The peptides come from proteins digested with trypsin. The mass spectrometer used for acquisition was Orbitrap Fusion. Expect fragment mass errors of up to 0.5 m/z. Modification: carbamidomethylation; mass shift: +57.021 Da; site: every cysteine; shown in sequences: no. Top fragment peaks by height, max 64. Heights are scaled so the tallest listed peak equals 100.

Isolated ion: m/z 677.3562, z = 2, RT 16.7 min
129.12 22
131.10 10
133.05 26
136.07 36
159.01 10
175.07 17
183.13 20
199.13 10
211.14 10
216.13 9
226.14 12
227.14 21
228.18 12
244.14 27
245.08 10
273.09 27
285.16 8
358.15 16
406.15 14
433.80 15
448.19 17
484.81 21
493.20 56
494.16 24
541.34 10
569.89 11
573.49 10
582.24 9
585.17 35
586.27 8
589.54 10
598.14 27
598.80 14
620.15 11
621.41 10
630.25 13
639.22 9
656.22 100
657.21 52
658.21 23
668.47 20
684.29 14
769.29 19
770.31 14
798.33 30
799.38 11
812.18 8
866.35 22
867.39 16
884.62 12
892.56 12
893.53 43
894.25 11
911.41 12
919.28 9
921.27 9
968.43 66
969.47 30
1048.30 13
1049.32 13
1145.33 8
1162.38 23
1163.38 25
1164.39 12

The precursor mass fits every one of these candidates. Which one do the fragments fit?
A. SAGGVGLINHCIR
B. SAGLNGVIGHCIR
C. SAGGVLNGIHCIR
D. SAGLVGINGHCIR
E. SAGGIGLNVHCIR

E, SAGGIGLNVHCIR.

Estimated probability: 0.99
Matched peaks:
| m/z | ion |
|---|---|
| 175.07 | y(1) +R |
| 448.19 | y(3) +CI |
| 585.17 | y(4) +H |
| 684.29 | y(5) +V |
| 798.33 | y(6) +N |
| 911.41 | y(7) +L |
| 968.43 | y(8) +G |
| 484.81 | y(8)²⁺ |
| 541.34 | y(9)²⁺ +I |
| 569.89 | y(10)²⁺ +G |
| 159.01 | b(2) +SA |
| 216.13 | b(3) +G |
| 273.09 | b(4) +G |
| 769.29 | b(9) |
| 131.10 | a(2) |
| 358.15 | a(5) |
| 668.47 | precursor-H2O²⁺ |
| 586.27 | y(4) isotope |
| 799.38 | y(6) isotope |
| 969.47 | y(8) isotope |